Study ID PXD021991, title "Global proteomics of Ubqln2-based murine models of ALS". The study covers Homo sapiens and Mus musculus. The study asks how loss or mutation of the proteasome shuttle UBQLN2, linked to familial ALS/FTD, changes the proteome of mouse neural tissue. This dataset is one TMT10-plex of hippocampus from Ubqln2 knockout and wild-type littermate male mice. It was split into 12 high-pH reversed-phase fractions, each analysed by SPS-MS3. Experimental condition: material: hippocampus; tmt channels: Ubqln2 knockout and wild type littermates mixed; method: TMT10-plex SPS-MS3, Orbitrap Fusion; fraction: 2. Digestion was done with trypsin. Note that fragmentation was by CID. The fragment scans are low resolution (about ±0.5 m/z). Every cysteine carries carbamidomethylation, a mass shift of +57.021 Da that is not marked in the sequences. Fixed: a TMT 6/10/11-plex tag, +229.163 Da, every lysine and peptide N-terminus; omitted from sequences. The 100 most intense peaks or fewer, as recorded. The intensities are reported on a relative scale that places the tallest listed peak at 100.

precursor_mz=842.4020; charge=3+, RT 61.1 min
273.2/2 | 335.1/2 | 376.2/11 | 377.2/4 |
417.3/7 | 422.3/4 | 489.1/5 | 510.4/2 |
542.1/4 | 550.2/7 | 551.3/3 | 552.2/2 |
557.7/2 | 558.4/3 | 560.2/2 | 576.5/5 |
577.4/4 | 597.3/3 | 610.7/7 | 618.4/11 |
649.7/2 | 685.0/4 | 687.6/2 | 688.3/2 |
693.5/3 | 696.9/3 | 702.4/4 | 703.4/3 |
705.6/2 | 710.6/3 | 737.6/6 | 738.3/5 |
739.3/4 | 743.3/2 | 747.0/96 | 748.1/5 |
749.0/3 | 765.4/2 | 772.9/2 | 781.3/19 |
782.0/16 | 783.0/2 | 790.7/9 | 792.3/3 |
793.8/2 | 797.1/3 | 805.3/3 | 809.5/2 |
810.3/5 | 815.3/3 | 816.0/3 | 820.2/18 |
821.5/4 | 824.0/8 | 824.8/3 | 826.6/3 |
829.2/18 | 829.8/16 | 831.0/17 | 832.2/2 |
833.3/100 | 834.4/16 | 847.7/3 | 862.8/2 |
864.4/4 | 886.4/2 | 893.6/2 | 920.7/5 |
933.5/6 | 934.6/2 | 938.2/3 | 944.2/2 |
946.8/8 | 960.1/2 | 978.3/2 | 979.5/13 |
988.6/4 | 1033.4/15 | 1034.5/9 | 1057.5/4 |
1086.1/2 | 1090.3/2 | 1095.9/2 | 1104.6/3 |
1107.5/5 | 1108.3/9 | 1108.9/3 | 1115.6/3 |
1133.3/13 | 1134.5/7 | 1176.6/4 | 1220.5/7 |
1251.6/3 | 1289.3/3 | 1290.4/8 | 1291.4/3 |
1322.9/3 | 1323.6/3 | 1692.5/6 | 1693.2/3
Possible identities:
  DCISNNSLSSNASLPSVQSCR (prob. 99%)
Formula: C97[13C]4H170N31[15N]O39S2 | Species: Mus musculus | Precursor neutral mass: 2524.184 Da | Residues whose order the peaks leave open: D1-I3, S4-N6, S7-L8, S10-A12, P15-V17, Q18-S19, C20-R21
Peak labels:
y2: 335.1
y4: 550.2
y4 M+1: 551.3
b3: 618.4
y13^2+: 696.9
b12^2+: 747.0
b13-H2O^2+: 781.3
b13^2+: 790.7
y7-H2O: 815.3
y7: 833.3
y7 M+1: 834.4
b6: 933.5
b6 M+1: 934.6
b17-H2O^2+: 979.5
y9: 1033.4
y9 M+1: 1034.5
b19^2+: 1095.9
b9: 1220.5